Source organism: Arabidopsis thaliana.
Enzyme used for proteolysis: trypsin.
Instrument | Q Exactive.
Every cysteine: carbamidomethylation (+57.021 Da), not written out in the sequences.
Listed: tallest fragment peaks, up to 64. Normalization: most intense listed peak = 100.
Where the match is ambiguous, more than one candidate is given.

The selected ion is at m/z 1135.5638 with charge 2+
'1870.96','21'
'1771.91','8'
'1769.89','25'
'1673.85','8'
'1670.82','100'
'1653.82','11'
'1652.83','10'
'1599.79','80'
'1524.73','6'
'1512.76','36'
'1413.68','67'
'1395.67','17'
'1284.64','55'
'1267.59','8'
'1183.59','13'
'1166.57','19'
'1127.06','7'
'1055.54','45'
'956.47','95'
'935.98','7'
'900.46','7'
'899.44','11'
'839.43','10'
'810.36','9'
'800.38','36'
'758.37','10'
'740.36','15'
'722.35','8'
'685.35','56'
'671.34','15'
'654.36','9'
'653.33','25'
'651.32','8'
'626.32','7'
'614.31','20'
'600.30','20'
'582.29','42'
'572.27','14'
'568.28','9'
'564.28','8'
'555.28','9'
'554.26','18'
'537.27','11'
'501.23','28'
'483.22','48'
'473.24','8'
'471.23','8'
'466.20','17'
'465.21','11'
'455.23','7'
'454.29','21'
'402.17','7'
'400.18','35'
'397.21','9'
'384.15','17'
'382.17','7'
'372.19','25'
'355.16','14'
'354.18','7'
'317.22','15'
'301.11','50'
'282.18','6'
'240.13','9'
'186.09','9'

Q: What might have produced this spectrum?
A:
- GGADVTVASVETQVGVDACHGIK [near certain]

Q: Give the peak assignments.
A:
b3	186.09
b4	301.11
y3	317.22
b5-H2O	382.17
b5	400.18
a6	473.24
b6-H2O	483.22
b6	501.23
b7-H2O	582.29
b7	600.30
y5	614.31
b8-H2O	653.33
b8	671.34
y6	685.35
b9-H2O	740.36
b9	758.37
y7	800.38
b10-H2O	839.43
y8	899.44
y18++	935.98
y9	956.47
y10	1055.54
prec-NH3++	1127.06
y11-NH3	1166.57
y11	1183.59
y12	1284.64
y13-H2O	1395.67
y13	1413.68
y14	1512.76
y15	1599.79
y16	1670.82
y17	1769.89
y18	1870.96

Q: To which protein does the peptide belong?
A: Protein DJ-1 homolog A (DJ1A, Q9FPF0), residues 31 to 53.